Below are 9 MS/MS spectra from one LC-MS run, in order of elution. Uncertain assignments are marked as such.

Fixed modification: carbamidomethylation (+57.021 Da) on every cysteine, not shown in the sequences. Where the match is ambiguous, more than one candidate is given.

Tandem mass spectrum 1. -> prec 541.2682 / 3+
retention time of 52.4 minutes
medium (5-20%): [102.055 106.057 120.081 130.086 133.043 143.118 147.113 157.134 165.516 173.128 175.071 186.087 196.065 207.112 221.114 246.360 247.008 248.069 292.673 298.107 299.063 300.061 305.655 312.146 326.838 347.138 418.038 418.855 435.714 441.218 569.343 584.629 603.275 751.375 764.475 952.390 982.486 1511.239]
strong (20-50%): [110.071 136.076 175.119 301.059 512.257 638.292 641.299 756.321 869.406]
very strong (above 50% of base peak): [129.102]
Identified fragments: 136.076: Y immonium, 756.321: y6, 110.071: H immonium, 175.119: y1, 638.292: b5, 641.299: y5, 512.257: y4, 869.406: y7, 248.069: internal SC, 133.043: C(cam) immonium, 982.486: y8, 441.218: y3, 221.114: y3^2, 751.375: b6, 102.055: E immonium, 347.138: internal SCV, 312.146: y5-H2O^2
Leading candidate: KYSCVILDEAHER at M+2
How sure: secure
Explained intensity: 48%; Measured neutral mass: 1620.783 Da (M+2 peak)

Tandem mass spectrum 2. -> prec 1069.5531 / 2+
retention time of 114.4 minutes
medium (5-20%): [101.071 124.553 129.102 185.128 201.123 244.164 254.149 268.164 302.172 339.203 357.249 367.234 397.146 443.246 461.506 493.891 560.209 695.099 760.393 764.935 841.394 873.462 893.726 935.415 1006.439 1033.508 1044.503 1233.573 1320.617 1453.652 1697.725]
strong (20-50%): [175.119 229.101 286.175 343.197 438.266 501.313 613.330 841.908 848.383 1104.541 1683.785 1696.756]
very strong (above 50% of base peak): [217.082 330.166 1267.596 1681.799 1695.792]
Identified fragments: 1681.799: y16, 1267.596: y12, 343.197: internal ATVA, 175.119: y1, 286.175: b3, 501.313: y5, 1104.541: y11, 438.266: b5-H2O, 367.234: b4-H2O, 1033.508: y10, 268.164: b3-H2O, 760.393: y8, 185.128: b2
Leading candidate: LATVAPMSVYACLGSDAAAIR at M+1
How sure: probable
Explained intensity: 34%; Measured neutral mass: 2137.092 Da (M+1 peak)

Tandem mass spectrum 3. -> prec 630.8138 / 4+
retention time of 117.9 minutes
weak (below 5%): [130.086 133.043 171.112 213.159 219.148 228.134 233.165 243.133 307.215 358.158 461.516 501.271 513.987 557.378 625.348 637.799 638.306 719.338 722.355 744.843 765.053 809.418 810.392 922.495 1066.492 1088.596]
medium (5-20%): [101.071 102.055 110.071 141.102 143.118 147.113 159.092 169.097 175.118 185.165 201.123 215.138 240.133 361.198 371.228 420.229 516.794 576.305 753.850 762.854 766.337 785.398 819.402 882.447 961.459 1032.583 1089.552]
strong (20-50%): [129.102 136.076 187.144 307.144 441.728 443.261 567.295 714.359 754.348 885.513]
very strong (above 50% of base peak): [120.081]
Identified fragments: 120.081: F immonium, 129.102: y1-H2O, 187.144: internal LT-CO, 567.295: y4, 441.728: y7^2, 307.144: y2, 714.359: y5, 136.076: Y immonium, 754.348: b12-NH3^2, 420.229: y3, 240.133: b2-H2O, 215.138: internal LT, 141.102: internal PA-CO, 110.071: H immonium, 762.854: b12^2, 753.850: b12-H2O^2, 169.097: internal PA, 785.398: y6, 201.123: internal SI, 102.055: a1, 882.447: y7, 371.228: b3, 147.113: y1, 819.402: b13^2, 638.306: b10^2+i, 637.799: b10^2, 1066.492: y17-NH3^2, 243.133: internal EL, 810.392: b13-H2O^2, 130.086: y1-NH3, 133.043: C(cam) immonium, 719.338: b11^2
Leading candidate: EKLTELM(ox)FEHYSIPAFFLCK at M+1
How sure: secure
Explained intensity: 70%; Measured neutral mass: 2519.226 Da (M+1 peak)

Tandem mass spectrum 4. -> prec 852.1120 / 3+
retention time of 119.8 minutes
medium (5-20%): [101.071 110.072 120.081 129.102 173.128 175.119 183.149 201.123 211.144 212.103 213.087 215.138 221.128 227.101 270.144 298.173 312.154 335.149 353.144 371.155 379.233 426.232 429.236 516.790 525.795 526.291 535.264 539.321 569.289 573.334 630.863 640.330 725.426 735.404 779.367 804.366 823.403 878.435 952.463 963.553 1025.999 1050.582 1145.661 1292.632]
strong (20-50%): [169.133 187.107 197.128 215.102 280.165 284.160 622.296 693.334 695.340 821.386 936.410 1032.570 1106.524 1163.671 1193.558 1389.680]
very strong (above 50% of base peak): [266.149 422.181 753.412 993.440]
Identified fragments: no assignments
Leading candidate: unassigned
Measured neutral mass: 2553.314 Da

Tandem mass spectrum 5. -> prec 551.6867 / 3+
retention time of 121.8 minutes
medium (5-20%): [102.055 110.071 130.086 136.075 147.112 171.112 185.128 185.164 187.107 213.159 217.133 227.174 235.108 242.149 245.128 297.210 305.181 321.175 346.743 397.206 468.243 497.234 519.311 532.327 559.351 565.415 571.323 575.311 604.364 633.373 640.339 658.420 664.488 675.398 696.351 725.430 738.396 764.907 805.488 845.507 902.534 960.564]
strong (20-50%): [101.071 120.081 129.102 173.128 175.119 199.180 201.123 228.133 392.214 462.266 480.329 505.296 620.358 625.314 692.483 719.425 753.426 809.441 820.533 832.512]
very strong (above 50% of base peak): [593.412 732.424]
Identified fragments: 593.412: b5, 620.358: y6, 480.329: b4, 820.533: b7, 719.425: y7, 692.483: b6, 832.512: y8, 101.071: Q immonium, 129.102: y1-H2O, 201.123: y2-NH3, 175.119: b3-H2O^2, 565.415: a5, 147.112: y1, 305.181: y3, 664.488: a6, 346.743: b6^2, 960.564: y9, 519.311: y5, 297.210: b5^2, 130.086: y1-NH3
Leading candidate: RLPILVQLVTTLSAK at M+1
How sure: secure
Explained intensity: 42%; Measured neutral mass: 1652.038 Da (M+1 peak)

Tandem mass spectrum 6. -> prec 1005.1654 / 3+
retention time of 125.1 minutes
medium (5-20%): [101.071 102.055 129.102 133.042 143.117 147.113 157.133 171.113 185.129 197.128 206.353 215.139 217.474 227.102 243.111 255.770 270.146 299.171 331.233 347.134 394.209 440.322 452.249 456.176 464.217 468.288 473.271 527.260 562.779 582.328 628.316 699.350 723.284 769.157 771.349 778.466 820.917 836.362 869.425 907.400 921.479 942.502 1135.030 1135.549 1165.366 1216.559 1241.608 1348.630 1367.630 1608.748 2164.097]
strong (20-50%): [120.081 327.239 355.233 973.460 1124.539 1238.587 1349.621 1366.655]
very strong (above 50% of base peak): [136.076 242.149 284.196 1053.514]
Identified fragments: 1053.514: y9, 136.076: Y immonium, 242.149: internal IQ, 284.196: b3, 355.233: b4, 1238.587: y11, 1124.539: y10, 120.081: F immonium, 327.239: a4, 1349.621: y12-NH3, 1366.655: y12, 527.260: y9^2, 157.133: internal LA-CO, 185.129: internal LA, 171.113: b2, 468.288: y4, 227.102: internal PE, 1348.630: y12-H2O, 562.779: y10^2, 101.071: Q immonium, 129.102: y1-H2O, 102.055: E immonium, 133.042: C(cam) immonium, 299.171: internal ALN, 456.176: internal YYE, 147.113: y1, 723.284: internal PEQACH, 331.233: y3, 243.111: internal QN, 628.316: y5, 143.117: a2
Leading candidate: LGLALNYSVFYYEIQNAPEQACHLAK at M+1
How sure: uncertain
Not ruled out: LGLALNYSVFYYEIQ(deam)NAPEQACHLAK (outside chance)
Deamidation and a 13C precursor both add about 1 Da.
Measured neutral mass: 3012.474 Da (M+1 peak)

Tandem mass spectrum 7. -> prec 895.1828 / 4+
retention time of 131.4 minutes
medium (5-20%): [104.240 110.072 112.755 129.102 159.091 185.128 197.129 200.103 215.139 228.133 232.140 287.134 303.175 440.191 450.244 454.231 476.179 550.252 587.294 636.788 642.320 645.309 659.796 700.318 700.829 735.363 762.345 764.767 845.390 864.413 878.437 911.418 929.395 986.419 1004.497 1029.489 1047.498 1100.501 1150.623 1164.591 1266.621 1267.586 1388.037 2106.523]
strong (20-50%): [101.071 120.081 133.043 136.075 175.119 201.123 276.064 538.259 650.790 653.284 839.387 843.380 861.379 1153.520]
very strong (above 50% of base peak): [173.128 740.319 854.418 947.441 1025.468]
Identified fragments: 854.418: y15^2, 947.441: y17^2, 173.128: a2, 120.081: F immonium, 133.043: C(cam) immonium, 101.071: Q immonium, 175.119: y1, 201.123: b2, 1047.498: y19^2, 986.419: b10, 228.133: internal AVG, 476.179: b4, 287.134: internal AQS, 450.244: y4, 587.294: y5, 929.395: b9, 303.175: y3, 110.072: H immonium, 232.140: y2
Leading candidate: SLCDPGEAVGLLAAQSIGEPSTQMTLNTFHFAGR at M+2
How sure: uncertain
Not ruled out: SLCDPGEAVGLLAAQ(deam)SIGEPSTQMTLNTFHFAGR at M+1 (outside chance)
Deamidation and a 13C precursor both add about 1 Da.
Measured neutral mass: 3576.702 Da (M+2 peak)

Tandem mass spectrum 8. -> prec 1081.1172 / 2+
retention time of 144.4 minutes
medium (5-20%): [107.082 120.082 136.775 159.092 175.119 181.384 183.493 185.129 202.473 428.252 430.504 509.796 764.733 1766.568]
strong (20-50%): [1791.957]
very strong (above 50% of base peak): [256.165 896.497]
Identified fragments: 896.497: y16^2, 256.165: b3, 185.129: b2, 175.119: y1
Leading candidate: ALALPPLVVEGIEVDQLDLR at M+1
How sure: uncertain
Measured neutral mass: 2160.220 Da (M+1 peak)

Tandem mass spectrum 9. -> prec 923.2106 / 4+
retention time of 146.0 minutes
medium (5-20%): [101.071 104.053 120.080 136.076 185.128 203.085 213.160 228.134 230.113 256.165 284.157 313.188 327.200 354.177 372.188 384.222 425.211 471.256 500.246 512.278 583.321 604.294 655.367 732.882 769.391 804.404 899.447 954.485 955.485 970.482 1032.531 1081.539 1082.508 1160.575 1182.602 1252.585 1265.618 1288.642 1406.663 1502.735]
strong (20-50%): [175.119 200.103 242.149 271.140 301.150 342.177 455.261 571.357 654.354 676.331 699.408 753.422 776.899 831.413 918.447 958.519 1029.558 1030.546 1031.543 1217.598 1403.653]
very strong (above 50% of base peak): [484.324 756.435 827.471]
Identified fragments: 918.447: y9, 1031.543: y10, 831.413: y8, 242.149: b3, 136.076: Y immonium, 101.071: Q immonium, 120.080: F immonium, 1252.585: b11, 471.256: b5, 604.294: y5
Leading candidate: AAVQTFQNTYQVLAVTFNDTSDQIISGGIDNDIK at M+3
How sure: uncertain
Measured neutral mass: 3688.813 Da (M+3 peak)

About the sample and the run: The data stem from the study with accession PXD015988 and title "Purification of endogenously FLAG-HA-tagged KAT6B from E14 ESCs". Species: Mus musculus. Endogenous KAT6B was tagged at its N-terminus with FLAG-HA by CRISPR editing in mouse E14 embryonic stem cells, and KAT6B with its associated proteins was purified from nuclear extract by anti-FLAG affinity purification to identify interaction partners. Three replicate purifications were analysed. The sample: strain: E14 embryonic stem cells; material: nuclear extract; genotype: endogenous N-terminal FLAG-HA-tagged Kat6b; treatment: FLAG affinity purification, bait KAT6B; extract: anti-FLAG pull-down eluate, in-gel trypsin digest. Enzyme used for proteolysis: trypsin. Acquired on Orbitrap Fusion Lumos with HCD.